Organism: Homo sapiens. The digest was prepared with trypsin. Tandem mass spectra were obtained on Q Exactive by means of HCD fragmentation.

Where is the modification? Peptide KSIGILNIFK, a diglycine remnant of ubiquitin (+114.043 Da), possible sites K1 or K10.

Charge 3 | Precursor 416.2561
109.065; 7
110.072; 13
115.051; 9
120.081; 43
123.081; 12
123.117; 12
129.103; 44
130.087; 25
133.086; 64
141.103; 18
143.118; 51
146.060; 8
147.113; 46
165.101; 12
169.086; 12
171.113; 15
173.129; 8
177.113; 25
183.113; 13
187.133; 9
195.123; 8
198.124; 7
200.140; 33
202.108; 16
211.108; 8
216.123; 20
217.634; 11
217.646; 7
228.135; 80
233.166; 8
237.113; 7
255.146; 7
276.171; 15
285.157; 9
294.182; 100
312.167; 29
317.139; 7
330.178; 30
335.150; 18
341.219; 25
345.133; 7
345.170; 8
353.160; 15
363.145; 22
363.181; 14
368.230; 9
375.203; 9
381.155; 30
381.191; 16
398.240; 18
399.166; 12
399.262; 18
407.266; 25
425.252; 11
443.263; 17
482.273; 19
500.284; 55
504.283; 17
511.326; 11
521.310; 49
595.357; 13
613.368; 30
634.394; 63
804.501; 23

Localized to K1: K[GG]SIGILNIFK. A fit to y2 at 294.182, b4 at 500.284 and y5 at 634.394 is obtained with K1 and not with K10.

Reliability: almost certain, 99%
Ion assignments: 294.182 [y2]; 228.135 [internal LN]; 634.394 [y5]; 500.284 [b4]; 143.118 [internal IG-CO]; 521.310 [y4]; 147.113 [y1]; 129.103 [y1-H2O]; 120.081 [imm F]; 200.140 [internal LN-CO]; 330.178 [b2]; 613.368 [b5]; 312.167 [b2-H2O]; 341.219 [internal ILN]; 407.266 [y3]; 130.087 [y1-NH3]; 804.501 [y7]; 482.273 [b4-H2O]; 398.240 [internal GILN]; 504.283 [y4-NH3]; 443.263 [b3]; 276.171 [y2-H2O]; 171.113 [internal IG]; 595.357 [b5-H2O]; 425.252 [b3-H2O]; 375.203 [internal NIF]